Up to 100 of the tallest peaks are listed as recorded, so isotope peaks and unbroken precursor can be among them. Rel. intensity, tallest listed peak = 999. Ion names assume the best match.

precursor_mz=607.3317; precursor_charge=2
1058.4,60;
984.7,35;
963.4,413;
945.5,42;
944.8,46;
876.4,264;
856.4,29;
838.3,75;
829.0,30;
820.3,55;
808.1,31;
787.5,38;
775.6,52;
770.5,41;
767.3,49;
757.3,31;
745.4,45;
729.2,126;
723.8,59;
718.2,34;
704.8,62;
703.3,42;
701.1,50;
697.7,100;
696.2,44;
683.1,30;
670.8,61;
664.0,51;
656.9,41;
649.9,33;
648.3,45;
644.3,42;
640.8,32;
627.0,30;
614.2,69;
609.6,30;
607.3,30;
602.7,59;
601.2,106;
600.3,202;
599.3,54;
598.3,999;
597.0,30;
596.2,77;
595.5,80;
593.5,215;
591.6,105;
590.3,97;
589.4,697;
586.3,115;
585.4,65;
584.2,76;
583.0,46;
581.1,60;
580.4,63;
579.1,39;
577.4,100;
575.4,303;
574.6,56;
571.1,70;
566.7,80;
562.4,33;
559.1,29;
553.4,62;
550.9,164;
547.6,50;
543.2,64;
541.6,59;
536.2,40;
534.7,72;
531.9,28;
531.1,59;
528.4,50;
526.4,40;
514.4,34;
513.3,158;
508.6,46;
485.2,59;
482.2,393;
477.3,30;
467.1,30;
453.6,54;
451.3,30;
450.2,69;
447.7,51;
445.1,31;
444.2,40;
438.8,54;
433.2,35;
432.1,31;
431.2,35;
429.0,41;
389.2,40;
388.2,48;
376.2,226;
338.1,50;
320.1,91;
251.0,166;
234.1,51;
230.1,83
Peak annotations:
b2 251.0
b3-H2O 320.1
b3 338.1
y1 376.2
y6(2+) 482.2
b4 485.2
y2 513.3
y2 13C 514.4
y7(2+) 550.9
parent-H2O(2+) 598.3
y3 600.3
y3 13C 601.2
b5 614.2
y4 729.2
b7-H2O 820.3
b7 838.3
y5 876.4
y6 963.4
Rank 1: LHSFESHK(tmt), secure, 99%
Modified residues: a TMT 6/10/11-plex tag on K8; Calculated monoisotopic mass: 1212.6454 Da; Matched intensity: 41%; Bond coverage: 7 of 7; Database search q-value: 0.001; Protein: Histone-binding protein RBBP4 (RBBP4, Q09028)

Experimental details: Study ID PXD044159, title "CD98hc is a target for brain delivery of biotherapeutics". Sample origin: Homo sapiens. Proteolytic enzyme: trypsin. Fragment spectra were generated by CID and measured on Orbitrap Fusion. MS2 resolution: low (0.5 m/z tolerance).